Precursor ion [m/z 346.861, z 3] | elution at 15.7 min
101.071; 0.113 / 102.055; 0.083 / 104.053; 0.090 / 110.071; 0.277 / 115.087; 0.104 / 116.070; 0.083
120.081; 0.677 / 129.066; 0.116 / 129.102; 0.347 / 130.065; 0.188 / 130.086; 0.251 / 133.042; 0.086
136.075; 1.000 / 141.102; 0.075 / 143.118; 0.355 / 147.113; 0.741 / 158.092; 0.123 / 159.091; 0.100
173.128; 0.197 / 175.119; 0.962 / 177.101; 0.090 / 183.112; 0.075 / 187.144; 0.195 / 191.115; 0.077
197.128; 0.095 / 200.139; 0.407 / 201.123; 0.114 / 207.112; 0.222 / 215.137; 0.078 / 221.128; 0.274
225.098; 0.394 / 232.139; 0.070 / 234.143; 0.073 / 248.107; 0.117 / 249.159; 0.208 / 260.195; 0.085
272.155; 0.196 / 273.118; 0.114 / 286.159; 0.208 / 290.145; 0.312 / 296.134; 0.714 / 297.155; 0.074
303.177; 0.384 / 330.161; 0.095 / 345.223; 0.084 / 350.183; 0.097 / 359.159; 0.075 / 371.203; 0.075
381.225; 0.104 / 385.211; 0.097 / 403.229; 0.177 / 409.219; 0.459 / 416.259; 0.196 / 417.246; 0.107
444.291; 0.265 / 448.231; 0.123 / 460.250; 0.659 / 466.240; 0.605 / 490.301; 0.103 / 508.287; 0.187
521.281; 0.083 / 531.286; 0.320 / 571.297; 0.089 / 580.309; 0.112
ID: SHALVAGIDR
Conf.: 99%
Could also be: none in contention
Molecular formula: C44H75N15O14 | Explained intensity: 33% | Cleavages seen: 8 of 9 | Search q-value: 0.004
Fragment annotation:
  175.119 y1
  296.134 b3
  460.250 y4
  409.219 b4
  225.098 b2
  531.286 y5
  290.145 y2
  110.071 imm H
  508.287 b5
  403.229 y3
  158.092 y1-NH3
  273.118 y2-NH3
  381.225 a4

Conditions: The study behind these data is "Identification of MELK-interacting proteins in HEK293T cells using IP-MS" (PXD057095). The analysed material came from Homo sapiens. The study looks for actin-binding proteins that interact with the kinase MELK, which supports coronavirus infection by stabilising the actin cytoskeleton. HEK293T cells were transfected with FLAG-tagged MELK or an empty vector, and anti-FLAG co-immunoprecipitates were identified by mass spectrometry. Recorded for this sample: strain: HEK293T; material: cell lysate; extract: anti-FLAG immunoprecipitate, 3×FLAG peptide eluate; time: 48 h after transfection. The peptides result from digestion with trypsin. Fragment spectra were generated by HCD and measured on Q Exactive HF.